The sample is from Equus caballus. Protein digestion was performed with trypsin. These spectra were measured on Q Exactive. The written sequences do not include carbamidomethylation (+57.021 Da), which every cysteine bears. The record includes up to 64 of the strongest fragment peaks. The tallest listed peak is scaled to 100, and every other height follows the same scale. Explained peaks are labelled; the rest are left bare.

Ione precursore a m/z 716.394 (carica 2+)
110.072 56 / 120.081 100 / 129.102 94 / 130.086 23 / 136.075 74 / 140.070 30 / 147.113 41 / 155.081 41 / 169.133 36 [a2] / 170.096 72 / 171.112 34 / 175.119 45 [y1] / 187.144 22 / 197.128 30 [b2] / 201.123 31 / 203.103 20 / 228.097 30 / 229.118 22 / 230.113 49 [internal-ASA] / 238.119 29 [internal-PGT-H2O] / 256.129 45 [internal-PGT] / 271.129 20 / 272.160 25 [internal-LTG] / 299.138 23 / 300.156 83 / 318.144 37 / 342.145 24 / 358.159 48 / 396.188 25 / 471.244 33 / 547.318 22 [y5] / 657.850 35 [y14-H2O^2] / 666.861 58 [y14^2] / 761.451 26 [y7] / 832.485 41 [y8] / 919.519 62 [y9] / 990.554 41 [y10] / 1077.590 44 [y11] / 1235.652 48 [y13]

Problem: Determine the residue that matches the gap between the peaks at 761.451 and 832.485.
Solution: The two peaks differ by 71.034; this matches alanine (A), residue mass 71.037.

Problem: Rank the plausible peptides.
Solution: VPGTSASATLTGLTR (almost certain, 99%)